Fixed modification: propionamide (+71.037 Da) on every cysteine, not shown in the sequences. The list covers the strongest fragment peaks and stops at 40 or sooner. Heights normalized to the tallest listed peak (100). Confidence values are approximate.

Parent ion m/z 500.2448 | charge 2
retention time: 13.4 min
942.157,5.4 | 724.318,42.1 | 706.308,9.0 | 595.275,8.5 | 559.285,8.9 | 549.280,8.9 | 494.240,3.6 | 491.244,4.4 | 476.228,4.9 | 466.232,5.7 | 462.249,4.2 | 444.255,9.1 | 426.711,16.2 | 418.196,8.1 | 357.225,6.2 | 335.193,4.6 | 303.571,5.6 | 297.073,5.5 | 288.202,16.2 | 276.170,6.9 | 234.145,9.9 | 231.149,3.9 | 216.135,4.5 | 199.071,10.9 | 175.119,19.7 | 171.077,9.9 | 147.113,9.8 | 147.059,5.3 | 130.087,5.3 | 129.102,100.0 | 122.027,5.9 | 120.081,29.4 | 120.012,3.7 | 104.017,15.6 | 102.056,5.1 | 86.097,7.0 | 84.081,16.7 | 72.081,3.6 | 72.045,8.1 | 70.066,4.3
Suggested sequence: FKEEMTSK
P(correct): 99%
PTMs: none | Chemical formula: C43H70N10O15S | Monoisotopic mass: 998.4743 Da | Precursor error: +0.8 ppm | Matched intensity: 62% | Backbone bonds with an ion: 7 of 7 | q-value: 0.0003 | Protein: Succinyl-CoA:glutarate CoA-transferase (SUGCT, A0AAF6DME1) | Location: 330-337 | Neutral mass: 998.475 Da | Order not fixed by the main ion series: none
Annotated peaks:
942.157,5.4 = unassigned | 724.318,42.1 = y6 | 706.308,9.0 = y6-H2O | 595.275,8.5 = y5 | 559.285,8.9 = unassigned | 549.280,8.9 = unassigned | 494.240,3.6 = unassigned | 491.244,4.4 = precursor-H2O(2+) | 476.228,4.9 = unassigned | 466.232,5.7 = y4 | 462.249,4.2 = unassigned | 444.255,9.1 = unassigned | 426.711,16.2 = y7(2+) | 418.196,8.1 = y7-NH3(2+) | 357.225,6.2 = unassigned | 335.193,4.6 = y3 | 303.571,5.6 = unassigned | 297.073,5.5 = unassigned | 288.202,16.2 = unassigned | 276.170,6.9 = b2 | 234.145,9.9 = y2 | 231.149,3.9 = unassigned | 216.135,4.5 = y2-H2O | 199.071,10.9 = unassigned | 175.119,19.7 = unassigned | 171.077,9.9 = unassigned | 147.113,9.8 = y1 | 147.059,5.3 = unassigned | 130.087,5.3 = y1-NH3 | 129.102,100.0 = y1-H2O | 122.027,5.9 = unassigned | 120.081,29.4 = F immonium | 120.012,3.7 = unassigned | 104.017,15.6 = unassigned | 102.056,5.1 = E immonium | 86.097,7.0 = unassigned | 84.081,16.7 = K-NH3 immonium | 72.081,3.6 = unassigned | 72.045,8.1 = unassigned | 70.066,4.3 = unassigned

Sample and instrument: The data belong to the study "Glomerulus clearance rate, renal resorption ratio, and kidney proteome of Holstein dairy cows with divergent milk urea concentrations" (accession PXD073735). The analysed material came from Bos taurus. The sample: strain: German Holstein; material: kidney cortex and medulla; medium: total mixed ration, 15% crude protein. Protein digestion was performed with trypsin. The peptides were measured on Q Exactive HF.